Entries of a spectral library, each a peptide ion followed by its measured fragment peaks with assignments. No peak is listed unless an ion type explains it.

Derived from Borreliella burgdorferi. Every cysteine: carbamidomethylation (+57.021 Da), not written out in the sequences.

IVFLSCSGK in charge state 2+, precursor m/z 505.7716
84.081;17 "K-NH3 immonium"
86.097;100 "L/I immonium"
120.081;23 "F immonium"
129.103;38 "y1-H2O"
130.087;7 "y1-NH3"
133.043;2 "C(cam) immonium"
147.113;19 "y1"
185.165;65 "a2"
204.135;4 "y2"
213.160;28 "b2"
219.150;4 "internal VF-CO"
233.166;10 "internal FL-CO"
247.145;3 "internal VF"
248.071;3 "internal SC"
261.160;6 "internal FL"
291.168;11 "y3"
360.230;3 "b3"
399.694;3 "y7++"
451.199;12 "y4"
538.232;37 "y5"
633.304;2 "y6-H2O"
651.317;24 "y6"
780.377;4 "y7-H2O"
798.386;84 "y7"
897.456;14 "y8"
Confidence in the match: very high

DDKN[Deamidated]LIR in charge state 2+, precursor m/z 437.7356
84.081;67 "K-NH3 immonium"
86.097;74 "L/I immonium"
88.040;11 "a1"
175.119;31 "y1"
203.067;9 "a2"
231.062;4 "b2"
271.177;7 "y2-NH3"
288.204;13 "y2"
314.196;15 "y5-NH3++"
322.709;19 "y5++"
380.223;18 "y6++"
401.288;37 "y3"
428.731;6 "p-H2O++"
429.225;6 "p-NH3++"
474.184;8 "b4"
516.315;100 "y4"
644.410;23 "y5"
Confidence in the match: very high

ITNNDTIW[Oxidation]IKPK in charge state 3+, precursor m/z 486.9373
129.102;100 "y1-H2O"
130.086;30 "y1-NH3"
147.113;52 "y1"
187.144;33 "a2"
215.139;20 "b2"
226.155;14 "y2-H2O"
244.166;65 "y2"
372.261;38 "y3"
445.168;12 "internal TNND"
558.253;11 "b5"
673.359;13 "y11++"
687.420;30 "y5"
800.506;17 "y6"
901.551;17 "y7"
1016.577;15 "y8"
1130.622;17 "y9"
Confidence in the match: very high